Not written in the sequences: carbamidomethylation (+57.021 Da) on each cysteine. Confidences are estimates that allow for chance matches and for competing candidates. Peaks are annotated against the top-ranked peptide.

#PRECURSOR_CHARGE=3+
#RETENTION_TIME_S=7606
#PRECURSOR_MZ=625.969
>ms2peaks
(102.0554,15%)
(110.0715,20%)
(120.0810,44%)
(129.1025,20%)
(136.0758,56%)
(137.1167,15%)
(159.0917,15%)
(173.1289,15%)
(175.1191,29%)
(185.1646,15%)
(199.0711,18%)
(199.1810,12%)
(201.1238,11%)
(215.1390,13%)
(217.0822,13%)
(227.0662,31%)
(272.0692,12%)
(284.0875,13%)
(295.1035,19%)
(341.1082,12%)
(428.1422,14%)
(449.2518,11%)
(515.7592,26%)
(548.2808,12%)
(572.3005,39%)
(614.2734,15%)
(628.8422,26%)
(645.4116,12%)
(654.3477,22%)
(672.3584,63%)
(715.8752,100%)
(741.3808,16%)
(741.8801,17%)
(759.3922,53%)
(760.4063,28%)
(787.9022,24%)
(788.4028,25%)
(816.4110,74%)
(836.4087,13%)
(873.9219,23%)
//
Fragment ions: 102.0554 is a1; 120.0810 is Imm-F; 136.0758 is Imm-Y; 173.1289 is SI-CO internal; 175.1191 is y1; 201.1238 is SI internal; 217.0822 is a2; 227.0662 is b2-H2O; 284.0875 is b3-H2O; 341.1082 is b4-H2O; 428.1422 is b5-H2O; 515.7592 is y7++; 548.2808 is y4; 572.3005 is y8++; 628.8422 is y9++; 672.3584 is y10++; 715.8752 is y11++; 759.3922 is y12++; 787.9022 is y13++; 788.4028 is y13++ isotope; 816.4110 is y14++; 873.9219 is y15++
Match: EN(+0.98)GGSSSILYRYPFER (99%)
PTMs: deamidation on N2
Monoisotopic mass: 1874.8799 Da
Backbone bonds with an ion: 11 of 15
From protein: Beta-2-syntrophin (SNTB2, Q13425)
Protein's organism: Homo sapiens
Order not shown by the fragments: Y10-Y12, P13-E15

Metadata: The sample derives from Homo sapiens. Conditions of this sample: material: FFPE prostate tissue; extract: whole cell protein extract; method: super-SILAC spike-in, SAX fractionation, Q Exactive. Enzyme: trypsin. Fragmentation type: HCD.